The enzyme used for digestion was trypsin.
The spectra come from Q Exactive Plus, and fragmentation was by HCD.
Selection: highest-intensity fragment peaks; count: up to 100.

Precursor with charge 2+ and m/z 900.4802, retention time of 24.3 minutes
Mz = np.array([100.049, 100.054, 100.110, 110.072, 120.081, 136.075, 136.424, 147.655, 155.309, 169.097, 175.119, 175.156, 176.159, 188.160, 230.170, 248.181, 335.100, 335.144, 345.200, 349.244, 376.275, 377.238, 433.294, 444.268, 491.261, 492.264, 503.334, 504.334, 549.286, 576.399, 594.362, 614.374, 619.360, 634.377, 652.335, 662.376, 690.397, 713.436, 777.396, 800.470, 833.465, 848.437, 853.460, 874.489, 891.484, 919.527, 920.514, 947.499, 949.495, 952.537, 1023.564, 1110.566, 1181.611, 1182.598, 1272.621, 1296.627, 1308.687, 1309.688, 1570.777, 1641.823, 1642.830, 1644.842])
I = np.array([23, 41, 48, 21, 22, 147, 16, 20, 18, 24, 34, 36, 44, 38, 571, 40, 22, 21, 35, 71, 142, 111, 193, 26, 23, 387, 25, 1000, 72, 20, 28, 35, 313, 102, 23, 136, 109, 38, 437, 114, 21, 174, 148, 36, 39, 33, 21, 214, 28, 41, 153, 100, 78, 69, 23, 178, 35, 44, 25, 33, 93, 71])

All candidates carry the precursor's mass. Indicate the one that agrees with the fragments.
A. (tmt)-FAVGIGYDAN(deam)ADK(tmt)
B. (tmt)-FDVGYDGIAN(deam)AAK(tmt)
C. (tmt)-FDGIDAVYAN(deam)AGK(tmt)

Answer: C, (tmt)-FDGIDAVYAN(deam)AGK(tmt).

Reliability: 0.99
Annotated peaks:
m/z 376.28: y1
m/z 433.29: y2
m/z 504.33: y3
m/z 619.36: y4
m/z 690.40: y5
m/z 853.46: y6
m/z 952.54: y7
m/z 1023.56: y8
m/z 1308.69: y11
m/z 377.24: b1
m/z 492.26: b2
m/z 549.29: b3
m/z 662.38: b4
m/z 777.40: b5
m/z 848.44: b6
m/z 947.50: b7
m/z 1110.57: b8
m/z 1181.61: b9
m/z 1296.63: b10
m/z 349.24: a1
m/z 634.38: a4
m/z 891.48: p-H2O^2
m/z 120.08: imm. F
m/z 136.08: imm. Y
m/z 230.17: intact tag
m/z 1309.69: y11 13C